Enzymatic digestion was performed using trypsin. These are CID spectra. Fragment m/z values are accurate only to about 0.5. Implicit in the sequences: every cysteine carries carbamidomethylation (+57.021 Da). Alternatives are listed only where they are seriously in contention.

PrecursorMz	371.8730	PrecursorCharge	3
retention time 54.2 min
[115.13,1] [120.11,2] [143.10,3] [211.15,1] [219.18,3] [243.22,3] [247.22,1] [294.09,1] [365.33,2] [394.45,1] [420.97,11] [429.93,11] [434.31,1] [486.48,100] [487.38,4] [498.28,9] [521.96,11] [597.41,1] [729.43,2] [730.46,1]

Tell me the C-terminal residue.
K, that is, lysine.

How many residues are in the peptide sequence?
11 amino acid residues.

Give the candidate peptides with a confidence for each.
1. AALEAGAHFVK [confident]

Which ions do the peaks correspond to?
{"y9^2": 486.48, "y8-H2O^2": 420.97, "y10^2": 521.96, "y8^2": 429.93, "b2": 143.10, "y7": 729.43, "y7^2": 365.33, "Imm-F": 120.11, "y7 isotope": 730.46}

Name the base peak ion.
The peak at m/z 486.48 is assigned to y9^2, which represents the last 9 residues (LEAGAHFVK), charge 2+.